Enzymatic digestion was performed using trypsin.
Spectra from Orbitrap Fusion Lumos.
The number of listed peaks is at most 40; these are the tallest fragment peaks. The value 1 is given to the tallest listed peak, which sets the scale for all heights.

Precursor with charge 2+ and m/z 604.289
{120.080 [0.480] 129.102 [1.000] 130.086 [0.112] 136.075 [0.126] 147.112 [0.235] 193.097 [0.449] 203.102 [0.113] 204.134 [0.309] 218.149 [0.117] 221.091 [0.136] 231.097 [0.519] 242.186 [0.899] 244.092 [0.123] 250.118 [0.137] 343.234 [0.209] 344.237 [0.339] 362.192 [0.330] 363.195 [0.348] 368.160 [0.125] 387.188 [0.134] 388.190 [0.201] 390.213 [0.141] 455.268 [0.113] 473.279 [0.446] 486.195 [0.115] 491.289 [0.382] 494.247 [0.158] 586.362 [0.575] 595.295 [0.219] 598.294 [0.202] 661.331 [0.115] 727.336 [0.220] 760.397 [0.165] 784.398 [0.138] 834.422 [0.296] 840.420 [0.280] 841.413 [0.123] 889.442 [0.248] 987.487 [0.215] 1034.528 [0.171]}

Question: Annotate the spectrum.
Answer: [(129.102, "y1-H2O"), (120.080, "imm. F"), (193.097, "a2"), (840.420, "y7"), (147.112, "y1"), (727.336, "y6"), (987.487, "y8"), (598.294, "y5"), (494.247, "y8²⁺"), (221.091, "b2"), (136.075, "imm. Y"), (368.160, "b3"), (218.149, "y2"), (130.086, "y1-NH3")]

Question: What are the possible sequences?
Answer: {"GYFLEHNEAK": 0.99}

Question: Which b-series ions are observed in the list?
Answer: b2 and b3.

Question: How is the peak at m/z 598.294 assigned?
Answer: The ion y5 gives the peak at m/z 598.294; it corresponds to the last 5 residues (HNEAK), charge 1+.